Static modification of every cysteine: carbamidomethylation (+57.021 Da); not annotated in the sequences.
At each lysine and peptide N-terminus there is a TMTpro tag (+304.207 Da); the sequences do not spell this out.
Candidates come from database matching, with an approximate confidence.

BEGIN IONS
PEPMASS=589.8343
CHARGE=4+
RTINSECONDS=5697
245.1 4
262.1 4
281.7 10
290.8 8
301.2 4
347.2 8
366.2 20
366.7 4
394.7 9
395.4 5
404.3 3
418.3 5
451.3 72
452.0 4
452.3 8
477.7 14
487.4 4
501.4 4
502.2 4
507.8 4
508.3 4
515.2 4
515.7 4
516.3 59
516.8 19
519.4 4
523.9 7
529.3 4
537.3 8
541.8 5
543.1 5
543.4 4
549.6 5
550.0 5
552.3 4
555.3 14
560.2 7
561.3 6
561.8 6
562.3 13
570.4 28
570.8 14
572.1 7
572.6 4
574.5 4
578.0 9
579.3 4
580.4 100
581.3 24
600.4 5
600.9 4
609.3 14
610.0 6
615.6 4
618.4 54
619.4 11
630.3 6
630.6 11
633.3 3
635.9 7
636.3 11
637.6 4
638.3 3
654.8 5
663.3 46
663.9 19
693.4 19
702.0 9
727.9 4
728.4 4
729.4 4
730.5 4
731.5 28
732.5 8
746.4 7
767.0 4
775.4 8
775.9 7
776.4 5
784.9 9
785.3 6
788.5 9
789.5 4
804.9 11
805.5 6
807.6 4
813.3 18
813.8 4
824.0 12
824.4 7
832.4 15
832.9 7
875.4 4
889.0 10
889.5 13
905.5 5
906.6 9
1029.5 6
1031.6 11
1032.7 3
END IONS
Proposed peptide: LTVIGNEWGQFNIEK - almost certain, 99%
Monoisotopic mass: 2355.3084 Da | Precursor mass error: -0.1 ppm | Share of listed intensity explained: 56% | Backbone bonds with an ion: 13 of 14 | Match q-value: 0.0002 | Source protein: Desferrioxamine E transporter (KY5_2920, A0A291Q8Q3) | Protein's organism: Streptomyces formicae | Measured neutral mass: 2355.308 Da | Order taken from the database: G9-Q10
Peaks accounted for: 580.4 y2, 451.3 y1, 516.3 b7^2+, 618.4 b3, 663.3 y8^2+, 731.5 b4, 570.4 y7^2+, 581.3 y2 isotope, 693.4 y3, 813.3 y11^2+, 832.4 b12^2+, 609.3 b8^2+, 477.7 y5^2+, 562.3 y2-H2O, 889.5 b13^2+, 1031.6 b7, 619.4 b3 isotope, 784.9 y10^2+, 702.0 b10^2+, 788.5 b5, 732.5 b4 isotope, 418.3 b1, 727.9 y9^2+, 807.6 y4, 519.4 b2, 501.4 b2-H2O, 1032.7 b7 isotope

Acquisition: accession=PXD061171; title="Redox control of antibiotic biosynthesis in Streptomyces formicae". Taxonomy: Streptomyces formicae. Sample conditions: material: whole-cell biomass; medium: SFM agar; time: 5 days growth. Enzymatic digestion was performed using trypsin. Acquisition: CID on Orbitrap Eclipse. Fragment tolerance: 0.5 m/z.